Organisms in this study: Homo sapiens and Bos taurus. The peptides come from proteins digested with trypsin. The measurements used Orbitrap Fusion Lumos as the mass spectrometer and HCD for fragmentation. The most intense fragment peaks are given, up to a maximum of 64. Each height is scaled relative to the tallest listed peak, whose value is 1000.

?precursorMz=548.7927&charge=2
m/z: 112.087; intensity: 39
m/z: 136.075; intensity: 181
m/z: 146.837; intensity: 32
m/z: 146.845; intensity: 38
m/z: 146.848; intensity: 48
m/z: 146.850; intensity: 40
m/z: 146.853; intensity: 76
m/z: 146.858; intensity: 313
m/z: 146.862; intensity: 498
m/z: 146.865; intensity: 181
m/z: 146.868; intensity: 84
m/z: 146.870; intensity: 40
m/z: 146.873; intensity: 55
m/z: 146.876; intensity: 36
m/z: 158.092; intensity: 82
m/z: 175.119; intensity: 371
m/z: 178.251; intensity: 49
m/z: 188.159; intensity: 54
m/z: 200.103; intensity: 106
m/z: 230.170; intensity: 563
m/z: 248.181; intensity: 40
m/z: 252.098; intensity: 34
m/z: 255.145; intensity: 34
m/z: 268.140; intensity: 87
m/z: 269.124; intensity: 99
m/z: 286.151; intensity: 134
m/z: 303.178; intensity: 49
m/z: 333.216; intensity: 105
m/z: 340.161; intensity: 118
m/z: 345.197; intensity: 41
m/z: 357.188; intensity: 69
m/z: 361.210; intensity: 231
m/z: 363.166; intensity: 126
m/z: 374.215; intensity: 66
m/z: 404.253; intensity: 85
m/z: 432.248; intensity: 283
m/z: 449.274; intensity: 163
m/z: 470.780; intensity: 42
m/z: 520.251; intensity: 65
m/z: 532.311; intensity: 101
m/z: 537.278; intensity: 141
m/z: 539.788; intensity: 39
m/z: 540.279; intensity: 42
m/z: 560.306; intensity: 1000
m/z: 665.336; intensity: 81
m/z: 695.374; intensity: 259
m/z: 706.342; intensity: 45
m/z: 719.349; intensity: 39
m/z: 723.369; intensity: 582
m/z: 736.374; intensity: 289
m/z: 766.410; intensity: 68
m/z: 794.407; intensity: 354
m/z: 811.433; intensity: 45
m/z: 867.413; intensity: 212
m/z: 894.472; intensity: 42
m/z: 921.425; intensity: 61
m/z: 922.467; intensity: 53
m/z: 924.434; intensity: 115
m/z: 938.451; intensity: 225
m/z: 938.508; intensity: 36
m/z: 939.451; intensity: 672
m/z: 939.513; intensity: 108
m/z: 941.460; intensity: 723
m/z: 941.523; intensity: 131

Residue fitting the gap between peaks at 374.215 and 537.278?
The gap is 163.063, which matches tyrosine (Y), residue mass 163.063.

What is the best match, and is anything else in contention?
{"(+229.16)-MAQYAQR": "near certain, 99%"}

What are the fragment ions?
- 112.087: immonium R-NH3
- 136.075: immonium Y
- 158.092: y1-NH3
- 175.119: y1
- 200.103: int AQ
- 230.170: tag ion
- 286.151: y2-NH3
- 303.178: y2
- 333.216: a1
- 357.188: y3-NH3
- 361.210: b1
- 363.166: int AQY
- 374.215: y3
- 404.253: a2
- 432.248: b2
- 520.251: y4-NH3
- 532.311: a3
- 537.278: y4
- 539.788: precursor-H2O²⁺
- 540.279: precursor-NH3²⁺
- 560.306: b3
- 665.336: y5
- 695.374: a4
- 706.342: b4-NH3
- 719.349: y6-NH3
- 723.369: b4
- 736.374: y6
- 766.410: a5
- 794.407: b5
- 894.472: a6
- 922.467: b6

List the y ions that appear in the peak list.
y1, y2, y3, y4, y5 and y6.

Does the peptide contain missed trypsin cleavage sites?
Missed cleavages: none.